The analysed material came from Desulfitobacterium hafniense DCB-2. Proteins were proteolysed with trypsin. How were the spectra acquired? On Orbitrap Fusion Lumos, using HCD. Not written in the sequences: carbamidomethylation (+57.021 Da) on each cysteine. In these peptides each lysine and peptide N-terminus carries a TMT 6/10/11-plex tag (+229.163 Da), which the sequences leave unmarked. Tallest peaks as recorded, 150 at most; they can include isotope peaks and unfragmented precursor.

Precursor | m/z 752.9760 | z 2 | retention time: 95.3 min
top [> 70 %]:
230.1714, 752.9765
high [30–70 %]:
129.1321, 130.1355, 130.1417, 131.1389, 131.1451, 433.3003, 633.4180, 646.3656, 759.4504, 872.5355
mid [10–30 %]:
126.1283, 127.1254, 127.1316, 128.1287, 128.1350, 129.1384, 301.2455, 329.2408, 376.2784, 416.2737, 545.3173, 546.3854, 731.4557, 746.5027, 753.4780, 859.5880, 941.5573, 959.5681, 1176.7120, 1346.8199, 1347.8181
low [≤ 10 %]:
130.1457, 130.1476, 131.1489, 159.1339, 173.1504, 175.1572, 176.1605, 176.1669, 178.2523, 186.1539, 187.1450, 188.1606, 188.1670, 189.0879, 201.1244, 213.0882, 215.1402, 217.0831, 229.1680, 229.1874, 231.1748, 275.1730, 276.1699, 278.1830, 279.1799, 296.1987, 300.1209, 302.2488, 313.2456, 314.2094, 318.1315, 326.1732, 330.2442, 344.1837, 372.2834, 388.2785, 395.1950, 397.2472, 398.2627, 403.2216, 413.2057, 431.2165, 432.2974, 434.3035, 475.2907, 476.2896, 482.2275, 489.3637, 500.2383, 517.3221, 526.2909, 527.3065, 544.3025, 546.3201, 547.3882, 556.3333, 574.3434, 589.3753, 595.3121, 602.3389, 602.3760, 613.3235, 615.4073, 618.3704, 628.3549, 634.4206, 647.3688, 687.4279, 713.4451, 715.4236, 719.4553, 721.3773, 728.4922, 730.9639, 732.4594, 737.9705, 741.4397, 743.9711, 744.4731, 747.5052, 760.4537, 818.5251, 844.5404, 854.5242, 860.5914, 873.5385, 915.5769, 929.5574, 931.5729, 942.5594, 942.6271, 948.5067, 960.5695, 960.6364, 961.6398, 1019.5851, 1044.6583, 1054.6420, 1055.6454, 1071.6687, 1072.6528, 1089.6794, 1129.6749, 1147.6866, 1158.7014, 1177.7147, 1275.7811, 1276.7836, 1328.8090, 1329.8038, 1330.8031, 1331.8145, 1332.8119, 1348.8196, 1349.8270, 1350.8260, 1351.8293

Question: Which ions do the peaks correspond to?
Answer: y1 (376.2784); y2 (433.3003); y3 (546.3854); y4 (633.4180); y5 (746.5027); y6 (859.5880); y7 (960.6364); y8 (1089.6794); y9 (1176.7120); b1 (329.2408); b2 (416.2737); b3 (545.3173); b4 (646.3656); b5 (759.4504); b6 (872.5355); b7 (959.5681); b8 (1072.6528); b9 (1129.6749); y4-H2O (615.4073); y5-H2O (728.4922); y7-H2O (942.6271); y8-H2O (1071.6687); y9-H2O (1158.7014); b2-H2O (398.2627); b3-H2O (527.3065); b4-H2O (628.3549); b5-H2O (741.4397); b6-H2O (854.5242); b7-H2O (941.5573); b8-H2O (1054.6420); a1 (301.2455); a2 (388.2785); a3 (517.3221); a4 (618.3704); a5 (731.4557); a6 (844.5404); a7 (931.5729); a8 (1044.6583); precursor-H2O++ (743.9711); precursor++ (752.9765); int(TL-CO) (187.1450); int(SE-CO) (189.0879); int(IS) (201.1244); int(TL) (215.1402); int(SE) (217.0831); int(LIS-H2O) (296.1987); int(SET-H2O) (300.1209); int(LIS) (314.2094); int(SET) (318.1315); int(ETL-H2O) (326.1732); int(ETL) (344.1837); int(SETL) (431.2165); tag ion (230.1714); tag reporter (126.1283); tag reporter (127.1254); tag reporter (127.1316); tag reporter (128.1287); tag reporter (128.1350); tag reporter (129.1321); tag reporter (129.1384); tag reporter (130.1355); tag reporter (130.1417); tag reporter (130.1457); tag reporter (130.1476); tag reporter (131.1389); tag reporter (131.1451); tag reporter (131.1489); tag ion isotope (231.1748); a1 isotope (302.2488); b1 isotope (330.2442); y2 isotope (434.3035); b3 isotope (546.3201); y3 isotope (547.3882); y4 isotope (634.4206); b4 isotope (647.3688); a5 isotope (732.4594); precursor-H2O++ isotope (744.4731); y5 isotope (747.5052); precursor++ isotope (753.4780); b5 isotope (760.4537); y6 isotope (860.5914); b6 isotope (873.5385); b7-H2O isotope (942.5594); b7 isotope (960.5695); y7 isotope (961.6398); b8-H2O isotope (1055.6454); y9 isotope (1177.7147)

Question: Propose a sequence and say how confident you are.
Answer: VSETLISIGK
How sure: firm, 99%
Close rivals: none